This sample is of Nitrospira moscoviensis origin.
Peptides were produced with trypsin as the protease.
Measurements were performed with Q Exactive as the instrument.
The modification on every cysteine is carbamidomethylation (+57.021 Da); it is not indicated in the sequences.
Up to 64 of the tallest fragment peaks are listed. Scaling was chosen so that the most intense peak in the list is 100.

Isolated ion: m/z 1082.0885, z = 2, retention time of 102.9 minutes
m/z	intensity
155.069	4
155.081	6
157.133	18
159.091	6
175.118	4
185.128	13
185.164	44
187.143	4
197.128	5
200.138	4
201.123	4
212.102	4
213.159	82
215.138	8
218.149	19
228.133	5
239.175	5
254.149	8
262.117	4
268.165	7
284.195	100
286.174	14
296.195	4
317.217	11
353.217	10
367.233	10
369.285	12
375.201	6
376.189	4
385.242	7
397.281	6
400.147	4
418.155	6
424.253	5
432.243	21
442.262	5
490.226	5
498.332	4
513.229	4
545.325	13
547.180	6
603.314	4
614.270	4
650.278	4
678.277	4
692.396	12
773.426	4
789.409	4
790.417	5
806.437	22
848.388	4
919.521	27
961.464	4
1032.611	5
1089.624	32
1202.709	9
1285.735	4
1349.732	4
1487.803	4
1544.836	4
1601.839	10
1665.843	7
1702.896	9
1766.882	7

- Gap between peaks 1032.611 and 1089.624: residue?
  Difference 57.013, in line with glycine (G) (residue mass 57.021).

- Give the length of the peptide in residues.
  The peptide is 21 residues long.

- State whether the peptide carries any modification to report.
  Reportable modification: yes; oxidation on M10.

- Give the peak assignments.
  157.133,IA-28 internal
185.128,IA internal
185.164,a2
187.143,IT-28 internal
197.128,IT-18 internal
200.138,y2-18
201.123,y2-17
213.159,b2
215.138,IT internal
218.149,y2
228.133,LN internal
262.117,NF internal
268.165,AIT-18 internal
284.195,b3
286.174,AIT internal
317.217,y3
369.285,a4
375.201,LNF internal
397.281,b4
432.243,y4
490.226,NFLD internal
498.332,b5
545.325,y5
692.396,y6
789.409,y7-17
806.437,y7
919.521,y8
961.464,b10
1032.611,y9
1089.624,y10
1202.709,y11
1349.732,y12
1487.803,y14-64
1601.839,y16-64
1665.843,y16
1702.896,y17-64
1766.882,y17

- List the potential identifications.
    VIAITGGSDM(+15.99)IGILNFLDVAK, probability 99%

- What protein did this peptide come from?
  Signal transduction response regulator, receiver domain (NITMOv2_0172, A0A0K2G7M4), residues 76 to 96.

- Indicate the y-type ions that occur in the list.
  y2, y3, y4, y5, y6, y7, y8, y9, y10, y11, y12, y16 and y17.